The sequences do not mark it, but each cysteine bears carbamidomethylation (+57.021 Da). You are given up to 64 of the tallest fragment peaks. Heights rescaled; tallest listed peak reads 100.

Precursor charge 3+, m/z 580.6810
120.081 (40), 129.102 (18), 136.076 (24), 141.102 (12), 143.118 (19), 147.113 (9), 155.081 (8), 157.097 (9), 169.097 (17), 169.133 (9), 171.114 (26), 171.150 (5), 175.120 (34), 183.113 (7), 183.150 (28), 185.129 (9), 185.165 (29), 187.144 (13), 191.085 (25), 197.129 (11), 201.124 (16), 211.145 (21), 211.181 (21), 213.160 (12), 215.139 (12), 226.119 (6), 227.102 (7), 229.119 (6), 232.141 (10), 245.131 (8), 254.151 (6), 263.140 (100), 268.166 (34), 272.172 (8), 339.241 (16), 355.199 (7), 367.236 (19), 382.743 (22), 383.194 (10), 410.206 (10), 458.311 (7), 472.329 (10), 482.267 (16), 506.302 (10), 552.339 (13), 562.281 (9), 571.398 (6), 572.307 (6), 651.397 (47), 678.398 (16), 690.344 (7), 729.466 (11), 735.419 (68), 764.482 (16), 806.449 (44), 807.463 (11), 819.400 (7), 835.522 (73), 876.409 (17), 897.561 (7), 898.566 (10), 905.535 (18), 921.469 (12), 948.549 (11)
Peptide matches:
1. NRPALVLAVAGGYLLGR - 99%
PTMs: none
Formula: C79H134N24O20
Error: +0.3 ppm
Bonds covered: 9 of 16
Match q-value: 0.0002
Species: Streptomyces rimosus
Order taken from the database: N1-V6, G12-Y13
Matched peaks: 136.076 (Imm-Y); 175.120 (y1); 232.141 (y2); 382.743 (b7^2+); 458.311 (y4); 651.397 (b6); 678.398 (y6); 735.419 (y7); 764.482 (b7); 806.449 (y8); 835.522 (b8); 905.535 (y9)

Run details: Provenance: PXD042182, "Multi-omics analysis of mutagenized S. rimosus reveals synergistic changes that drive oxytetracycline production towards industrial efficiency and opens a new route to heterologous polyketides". The sample was obtained from Streptomyces rimosus subsp. rimosus. Sample details: material: cells. Cleavage enzyme: trypsin. The instrument used was Q Exactive HF. The peak lists were processed by MaxQuant, which moves fragments of known charge to their 1+ m/z.